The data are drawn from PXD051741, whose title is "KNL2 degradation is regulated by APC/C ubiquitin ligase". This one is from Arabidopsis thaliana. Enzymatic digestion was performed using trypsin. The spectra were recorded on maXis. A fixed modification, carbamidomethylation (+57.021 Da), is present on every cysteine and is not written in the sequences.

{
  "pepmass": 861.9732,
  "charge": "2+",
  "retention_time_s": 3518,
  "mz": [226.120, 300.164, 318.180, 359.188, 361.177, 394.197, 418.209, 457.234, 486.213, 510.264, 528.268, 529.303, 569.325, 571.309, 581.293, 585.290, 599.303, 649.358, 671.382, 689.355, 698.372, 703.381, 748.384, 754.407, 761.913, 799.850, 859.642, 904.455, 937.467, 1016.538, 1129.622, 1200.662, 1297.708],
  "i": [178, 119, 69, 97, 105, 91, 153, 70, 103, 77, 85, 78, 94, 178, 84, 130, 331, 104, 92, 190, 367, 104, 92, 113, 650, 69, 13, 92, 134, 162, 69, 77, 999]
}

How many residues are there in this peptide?
It has 17 residues.

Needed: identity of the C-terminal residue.
R, that is, arginine.

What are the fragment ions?
361.177 = y3+ +ADR, 418.209 = y4+ +G, 689.355 = y7+ +ASI, 1016.538 = y10+ +LDV, 1129.622 = y11+ +L, 1200.662 = y12+ +A, 1297.708 = y13+ +P, 649.358 = y13++, 761.913 = y15++ +PQ, 226.120 = int(PQ)

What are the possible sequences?
SLPQPALLDVASIGADR [99%]

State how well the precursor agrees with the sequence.
Against the calculated m/z of 861.9729, the error is +0.4 ppm.

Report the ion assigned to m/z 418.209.
m/z 418.209 is labelled y4+, which refers to the last 4 residues (GADR), charge 1+.

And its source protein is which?
Protein transport protein SEC23 B (SEC23B, Q8H0S3), residues 651 to 667; the same sequence is also encoded elsewhere (other genes: 1).